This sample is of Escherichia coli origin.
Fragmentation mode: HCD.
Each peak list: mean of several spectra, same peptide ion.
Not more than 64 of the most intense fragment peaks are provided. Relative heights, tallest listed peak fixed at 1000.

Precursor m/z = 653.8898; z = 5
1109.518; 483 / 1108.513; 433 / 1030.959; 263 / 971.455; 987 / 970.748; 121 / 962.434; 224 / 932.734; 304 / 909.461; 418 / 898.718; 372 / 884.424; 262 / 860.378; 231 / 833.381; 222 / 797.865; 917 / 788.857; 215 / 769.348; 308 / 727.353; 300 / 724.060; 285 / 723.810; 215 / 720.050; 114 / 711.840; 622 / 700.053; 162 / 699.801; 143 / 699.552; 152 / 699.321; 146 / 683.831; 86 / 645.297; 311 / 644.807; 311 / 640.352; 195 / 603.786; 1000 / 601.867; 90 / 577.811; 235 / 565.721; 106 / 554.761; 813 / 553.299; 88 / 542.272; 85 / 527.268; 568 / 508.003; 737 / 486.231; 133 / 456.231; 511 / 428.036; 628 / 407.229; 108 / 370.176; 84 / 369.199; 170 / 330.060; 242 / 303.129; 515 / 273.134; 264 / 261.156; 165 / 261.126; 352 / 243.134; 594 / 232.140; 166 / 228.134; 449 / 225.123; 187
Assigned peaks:
232.140,y2 +GR
369.199,y3 +H
456.231,y4 +S
527.268,y5 +A
640.352,y6 +I
884.424,y8 +DE
971.455,y9 +S
486.231,y9++
1108.513,y10 +H
554.761,y10++
370.176,y10+++
711.840,y14++
769.348,y15++ +N(deam)
797.865,y16++ +G
833.381,y17++ +A
962.434,y20++ +GSN
1030.959,y21++ +H
860.378,y25+++
898.718,y26+++ +D
970.748,y28+++ +N(deam)T
243.134,b2 +EI
788.857,y16-H2O++
225.123,b2-H2O
1109.518,y10 13C
Peptide: EILN(deam)TDSMHYHGSNAGN(deam)GGTVHSDEIASHGR
Certainty: 0.85
Alternative assignments: EILNTDSMHYHGSN(deam)AGN(deam)GGTVHSDEIASHGR, 0.15
The site of the modification is ambiguous.
Modifications: deamidation on N4 and deamidation on N17
Molecular formula: C133H201N43O52S
Theoretical neutral mass: 3264.4126 Da
Intensity explained: 53%
Cleavages seen: 18 of 30
Organism: Escherichia coli